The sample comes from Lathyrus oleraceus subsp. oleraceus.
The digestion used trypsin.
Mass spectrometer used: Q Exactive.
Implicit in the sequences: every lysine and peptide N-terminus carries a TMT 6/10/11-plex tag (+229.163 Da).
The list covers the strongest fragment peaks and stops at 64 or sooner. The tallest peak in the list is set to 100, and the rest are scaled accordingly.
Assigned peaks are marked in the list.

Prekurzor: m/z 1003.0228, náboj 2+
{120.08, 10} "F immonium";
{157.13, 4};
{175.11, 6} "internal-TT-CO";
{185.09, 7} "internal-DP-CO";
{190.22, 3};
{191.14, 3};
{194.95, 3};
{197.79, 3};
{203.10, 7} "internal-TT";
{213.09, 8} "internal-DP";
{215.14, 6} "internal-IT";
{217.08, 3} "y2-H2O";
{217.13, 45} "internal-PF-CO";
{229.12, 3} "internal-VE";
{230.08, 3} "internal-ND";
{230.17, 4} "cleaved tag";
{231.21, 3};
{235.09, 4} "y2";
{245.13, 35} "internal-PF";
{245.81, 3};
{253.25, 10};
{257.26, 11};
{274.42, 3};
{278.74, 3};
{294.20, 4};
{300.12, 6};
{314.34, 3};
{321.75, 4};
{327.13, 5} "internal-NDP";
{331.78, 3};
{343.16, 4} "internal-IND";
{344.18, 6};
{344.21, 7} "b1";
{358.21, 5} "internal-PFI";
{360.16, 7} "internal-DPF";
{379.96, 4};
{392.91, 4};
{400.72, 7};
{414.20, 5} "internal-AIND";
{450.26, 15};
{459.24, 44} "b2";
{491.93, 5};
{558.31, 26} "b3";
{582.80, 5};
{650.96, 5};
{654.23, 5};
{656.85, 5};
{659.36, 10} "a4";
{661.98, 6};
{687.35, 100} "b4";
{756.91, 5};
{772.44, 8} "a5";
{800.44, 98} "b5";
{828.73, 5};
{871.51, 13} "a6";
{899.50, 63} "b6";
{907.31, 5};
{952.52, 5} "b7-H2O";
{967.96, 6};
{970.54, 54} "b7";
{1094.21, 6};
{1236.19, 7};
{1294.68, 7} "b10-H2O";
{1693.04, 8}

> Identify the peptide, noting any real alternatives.
NDVELVAINDPFITTD 0.99

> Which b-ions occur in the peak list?
b1, b2, b3, b4, b5, b6 and b7.